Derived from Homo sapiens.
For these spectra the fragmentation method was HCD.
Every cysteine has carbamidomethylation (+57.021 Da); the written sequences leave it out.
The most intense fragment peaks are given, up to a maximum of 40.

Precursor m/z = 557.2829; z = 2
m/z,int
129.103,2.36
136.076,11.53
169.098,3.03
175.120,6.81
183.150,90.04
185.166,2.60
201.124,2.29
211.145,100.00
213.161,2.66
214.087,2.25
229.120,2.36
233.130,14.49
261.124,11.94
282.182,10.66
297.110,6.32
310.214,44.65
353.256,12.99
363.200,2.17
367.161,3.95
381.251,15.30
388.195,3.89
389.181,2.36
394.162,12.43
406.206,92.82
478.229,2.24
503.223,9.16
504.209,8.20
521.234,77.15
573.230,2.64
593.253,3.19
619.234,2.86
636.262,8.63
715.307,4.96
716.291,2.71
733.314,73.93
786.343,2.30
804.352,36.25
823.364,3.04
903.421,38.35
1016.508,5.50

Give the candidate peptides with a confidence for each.
PLVAPDN[Deamidated]GSSR [99%]

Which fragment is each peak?
  169.098 int. AP
  175.120 y1
  183.150 a2
  185.166 int. LV-CO
  211.145 b2
  213.161 int. LV
  310.214 b3
  353.256 a4
  367.161 y7^2
  381.251 b4
  388.195 y4-H2O
  389.181 y4-NH3
  394.162 y8-NH3^2
  406.206 y4
  503.223 y5-H2O
  504.209 y5-NH3
  521.234 y5
  619.234 y6-NH3
  636.262 y6
  715.307 y7-H2O
  716.291 y7-NH3
  733.314 y7
  786.343 y8-H2O
  804.352 y8
  903.421 y9
  1016.508 y10

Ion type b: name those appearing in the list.
b2, b3 and b4.

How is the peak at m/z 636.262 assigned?
The identity of the m/z 636.262 peak is y6: the last 6 residues (DNGSSR), charge 1+.